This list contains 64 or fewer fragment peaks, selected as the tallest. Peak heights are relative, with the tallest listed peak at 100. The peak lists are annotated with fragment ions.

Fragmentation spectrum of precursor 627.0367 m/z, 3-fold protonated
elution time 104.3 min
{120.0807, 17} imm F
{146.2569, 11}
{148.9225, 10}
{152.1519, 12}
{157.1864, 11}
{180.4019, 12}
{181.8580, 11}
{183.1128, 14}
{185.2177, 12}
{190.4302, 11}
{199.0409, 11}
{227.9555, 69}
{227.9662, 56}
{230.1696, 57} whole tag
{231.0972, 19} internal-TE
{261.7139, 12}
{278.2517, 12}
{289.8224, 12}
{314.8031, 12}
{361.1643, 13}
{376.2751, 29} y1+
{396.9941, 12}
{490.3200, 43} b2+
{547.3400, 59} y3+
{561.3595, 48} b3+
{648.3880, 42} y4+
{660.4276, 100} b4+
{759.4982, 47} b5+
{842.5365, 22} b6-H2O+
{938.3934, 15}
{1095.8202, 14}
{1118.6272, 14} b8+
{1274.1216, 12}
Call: [TMT6plex]-LFAVVTEELTGNK[TMT6plex]
Probability: 99%
Modifications: a TMT 6/10/11-plex tag on the N-terminus and a TMT 6/10/11-plex tag on K13 | Error: +0.8 ppm | Backbone bonds with an ion: 8 of 12 | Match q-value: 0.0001 | Order taken from the database: L1-F2, T6-E8, G11-N12

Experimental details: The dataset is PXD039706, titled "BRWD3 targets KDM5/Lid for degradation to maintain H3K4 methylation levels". Taxon: Drosophila melanogaster. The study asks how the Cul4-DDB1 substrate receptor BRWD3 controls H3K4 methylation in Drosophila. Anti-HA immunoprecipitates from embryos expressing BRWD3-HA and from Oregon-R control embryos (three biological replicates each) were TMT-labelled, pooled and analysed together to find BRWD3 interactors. For digestion, trypsin was used. Instrument: Orbitrap Fusion, HCD.